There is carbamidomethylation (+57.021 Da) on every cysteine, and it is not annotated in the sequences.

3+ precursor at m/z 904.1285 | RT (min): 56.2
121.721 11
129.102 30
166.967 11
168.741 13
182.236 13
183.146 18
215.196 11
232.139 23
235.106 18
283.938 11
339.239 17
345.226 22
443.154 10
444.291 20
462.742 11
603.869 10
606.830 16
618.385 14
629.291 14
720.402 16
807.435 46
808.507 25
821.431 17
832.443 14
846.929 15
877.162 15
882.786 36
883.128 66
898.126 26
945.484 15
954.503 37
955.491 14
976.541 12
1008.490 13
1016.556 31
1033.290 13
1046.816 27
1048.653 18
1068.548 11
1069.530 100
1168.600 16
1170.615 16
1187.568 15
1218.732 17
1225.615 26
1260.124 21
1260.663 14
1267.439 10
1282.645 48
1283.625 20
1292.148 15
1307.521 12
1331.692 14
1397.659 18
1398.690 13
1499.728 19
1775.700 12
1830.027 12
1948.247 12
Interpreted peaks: 232.139 [y2] | 235.106 [internal FS] | 339.239 [b3] | 345.226 [y3] | 444.291 [y4] | 606.830 [b10++] | 720.402 [y6] | 807.435 [y7] | 821.431 [b15++] | 898.126 [p-H2O+++] | 954.503 [y8] | 1008.490 [y18++] | 1069.530 [y9] | 1168.600 [y10] | 1225.615 [y11] | 1260.124 [b23-NH3++] | 1282.645 [y12] | 1397.659 [y13]
Candidate: KPIQEVLKEM(ox)TDGGVDFSFEVIGR (99%)
Mods: oxidation on M10 | Theoretical neutral mass: 2709.3684 Da | Mass error: -1.7 ppm | Bonds covered: 14 of 23 | Precursor neutral mass: 2709.364 Da | Order not shown by the fragments: K1-I3, Q4-V6, L7-M10, F19-E20, G23-R24

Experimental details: In terms of species, the sample is from Homo sapiens. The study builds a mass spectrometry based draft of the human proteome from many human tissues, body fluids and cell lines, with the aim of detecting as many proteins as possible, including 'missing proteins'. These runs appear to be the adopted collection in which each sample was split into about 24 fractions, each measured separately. enzyme=trypsin. Peptides were fragmented with HCD.